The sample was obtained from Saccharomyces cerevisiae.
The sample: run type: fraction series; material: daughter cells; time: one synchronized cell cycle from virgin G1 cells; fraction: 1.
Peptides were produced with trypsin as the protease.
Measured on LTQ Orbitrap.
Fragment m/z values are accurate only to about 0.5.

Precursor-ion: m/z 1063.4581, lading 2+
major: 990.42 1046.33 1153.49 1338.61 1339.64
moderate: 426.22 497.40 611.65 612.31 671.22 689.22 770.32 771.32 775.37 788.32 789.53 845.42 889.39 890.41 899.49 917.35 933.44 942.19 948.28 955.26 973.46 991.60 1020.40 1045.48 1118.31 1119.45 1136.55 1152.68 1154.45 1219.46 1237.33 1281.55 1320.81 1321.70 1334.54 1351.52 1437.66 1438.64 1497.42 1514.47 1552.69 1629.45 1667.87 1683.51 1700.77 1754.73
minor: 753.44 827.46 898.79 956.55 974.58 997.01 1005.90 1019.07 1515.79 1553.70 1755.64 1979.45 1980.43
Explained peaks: 426.22 is y3; 497.40 is y4; 612.31 is y5; 775.37 is y6; 889.39 is y7; 990.42 is y8; 1153.49 is y9; 1281.55 is y10; 1338.61 is y11; 1437.66 is y12; 1552.69 is y13; 1667.87 is y14; 1754.73 is y15; 942.19 is y16++; 1005.90 is y17++; 689.22 is b6; 788.32 is b7; 845.42 is b8; 1237.33 is b11; 1351.52 is b12; 1514.47 is b13; 1700.77 is b15; 997.01 is y17-H2O++; 671.22 is b6-H2O; 770.32 is b7-H2O; 955.26 is b9-H2O; 1219.46 is b11-H2O; 1334.54 is b12-NH3; 1683.51 is b15-NH3; 973.46 is b9 or y8-NH3; 1136.55 is b10 or y9-NH3; 890.41 is y7 iso1; 991.60 is y8 iso1; 1154.45 is y9 iso1; 1339.64 is y11 iso1; 1438.64 is y12 iso1; 1553.70 is y13 iso1; 1755.64 is y15 iso1
Rank 1: DQQSDDVGQYTNYDAC[Carbamidomethyl]LK[Label:13C(6)]
Certainty: confident, 99%
Alternatives: nothing close
Modified residues: carbamidomethylation on C16 and a heavy SILAC label on K18 | Calculated mass: 2124.9002 Da | Error: +0.7 ppm | Share of listed intensity explained: 72% | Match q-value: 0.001 | Protein match: DNA repair/transcription protein MET18/MMS19 (MET18, P40469) | Residues: 329-346 | Measured neutral mass: 2124.902 Da | Stretches of unproven order: C16-K18